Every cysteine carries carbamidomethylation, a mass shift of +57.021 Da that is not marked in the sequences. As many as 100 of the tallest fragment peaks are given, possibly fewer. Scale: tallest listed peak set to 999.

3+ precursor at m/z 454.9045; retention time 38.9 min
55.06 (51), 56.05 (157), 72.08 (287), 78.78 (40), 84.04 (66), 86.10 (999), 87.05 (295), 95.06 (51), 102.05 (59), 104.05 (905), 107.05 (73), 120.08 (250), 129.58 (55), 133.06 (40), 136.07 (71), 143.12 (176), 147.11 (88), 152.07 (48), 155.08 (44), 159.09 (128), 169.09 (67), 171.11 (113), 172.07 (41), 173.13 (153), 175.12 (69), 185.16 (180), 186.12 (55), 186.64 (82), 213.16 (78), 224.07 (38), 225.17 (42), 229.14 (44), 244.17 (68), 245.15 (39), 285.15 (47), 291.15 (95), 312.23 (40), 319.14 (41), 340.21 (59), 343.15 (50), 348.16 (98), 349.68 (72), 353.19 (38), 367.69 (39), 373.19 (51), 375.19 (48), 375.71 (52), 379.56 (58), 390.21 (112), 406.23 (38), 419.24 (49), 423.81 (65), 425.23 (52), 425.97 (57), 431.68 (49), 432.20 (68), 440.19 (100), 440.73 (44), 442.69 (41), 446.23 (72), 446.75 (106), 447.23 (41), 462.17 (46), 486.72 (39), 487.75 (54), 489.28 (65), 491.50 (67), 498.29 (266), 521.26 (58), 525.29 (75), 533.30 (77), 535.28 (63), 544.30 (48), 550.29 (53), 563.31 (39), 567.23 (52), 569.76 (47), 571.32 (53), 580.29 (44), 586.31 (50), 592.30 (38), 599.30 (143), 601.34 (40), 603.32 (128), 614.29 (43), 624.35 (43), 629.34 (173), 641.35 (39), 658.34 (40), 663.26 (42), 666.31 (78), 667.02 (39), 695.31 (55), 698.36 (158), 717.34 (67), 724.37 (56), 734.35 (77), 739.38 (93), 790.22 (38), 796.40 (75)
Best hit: RLDLMMNVNTR
Confidence: 99%
Next best: none close
Modified residues: none | Formula: C55H99N19O17S2 | Monoisotopic mass: 1361.6908 Da | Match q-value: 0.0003 | Protein's organism: Homo sapiens | Measured neutral mass: 1361.692 Da | Order not shown by the fragments: R1-L4, N9-T10
Labelled peaks: {"Imm-V": 72.08, "Imm-L/I": 86.10, "Imm-N": 87.05, "Imm-M": 104.05, "y2-18(2+)": 129.58, "y1": 175.12, "y4(2+)": 245.15, "y6(2+)": 367.69, "y3-17": 373.19, "y3": 390.21, "y4": 489.28, "b4": 498.29, "b9-18(2+)": 535.28, "y5": 603.32, "b5": 629.34, "y6-17": 717.34, "y6": 734.35}

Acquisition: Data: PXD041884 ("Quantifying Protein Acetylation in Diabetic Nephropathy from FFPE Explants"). Species sampled: Homo sapiens. FFPE curls deparaffinized with heptane, proteins extracted with Qproteome FFPE kit plus sonication, urea tryptic digestion, Sep-Pak cleanup, acetyl-Lys immunoprecipitation; reversed-phase LC on Agilent 6550 Q-TOF, positive mode, data-dependent CID MS/MS for library, MS-only for quantitation. Sample details: material: kidney explant tissue (formalin-fixed paraffin-embedded); clinical group: non-diabetic control. Proteolysis was carried out with trypsin. The spectra come from 6550 iFunnel Q-TOF LC/MS, and fragmentation was by CID.